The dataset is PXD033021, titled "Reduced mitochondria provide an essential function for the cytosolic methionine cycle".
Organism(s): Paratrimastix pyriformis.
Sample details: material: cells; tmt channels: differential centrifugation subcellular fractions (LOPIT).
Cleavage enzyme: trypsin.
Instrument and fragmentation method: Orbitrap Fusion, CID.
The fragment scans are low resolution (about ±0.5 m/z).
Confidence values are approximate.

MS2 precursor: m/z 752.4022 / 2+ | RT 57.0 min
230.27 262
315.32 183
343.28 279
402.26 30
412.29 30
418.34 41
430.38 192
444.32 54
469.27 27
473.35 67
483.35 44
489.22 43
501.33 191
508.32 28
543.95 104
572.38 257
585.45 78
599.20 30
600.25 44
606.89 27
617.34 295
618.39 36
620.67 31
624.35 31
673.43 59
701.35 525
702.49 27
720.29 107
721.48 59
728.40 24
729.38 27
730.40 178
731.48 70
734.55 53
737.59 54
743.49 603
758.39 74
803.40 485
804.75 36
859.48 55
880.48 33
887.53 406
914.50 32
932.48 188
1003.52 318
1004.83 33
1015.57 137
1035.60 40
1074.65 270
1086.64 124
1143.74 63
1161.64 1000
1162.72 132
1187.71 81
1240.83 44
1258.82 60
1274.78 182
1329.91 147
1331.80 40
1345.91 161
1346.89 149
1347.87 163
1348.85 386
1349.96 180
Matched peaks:
  1161.64 y12
  743.49 precursor-H2O²⁺
  701.35 b5
  803.40 y8
  887.53 b7
  1003.52 y10
  617.34 y6
  343.28 b1
  1074.65 y11
  572.38 b4
  430.38 b2
  501.33 b3
  932.48 y9
  315.32 a1
  1015.57 b8
  1162.72 y12 isotope
  1086.64 b9
  1187.71 b10
  758.39 b6
  473.35 a3
  1258.82 b11
  673.43 a5
  859.48 a7
  600.25 y6-NH3
  483.35 b3-H2O
  489.22 y5
  418.34 y4
  618.39 y6 isotope
  914.50 y9-H2O
  412.29 b2-H2O
  702.49 b5 isotope
  729.38 y7-NH3
  728.40 y7-H2O
Candidate: (+229.16)-ISAAEGEQATAAR
Conf.: 0.99
Mods: a TMT 6/10/11-plex tag on the N-terminus
Calculated monoisotopic mass: 1502.7892 Da
Error: +0.4 ppm
Share of listed intensity explained: 69%
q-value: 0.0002
Protein: Coiled-coil domain-containing protein (DUF2037) (PAPYR_3287, A0ABQ8UQC3)
Residues: 262-274
Protein's organism: Paratrimastix pyriformis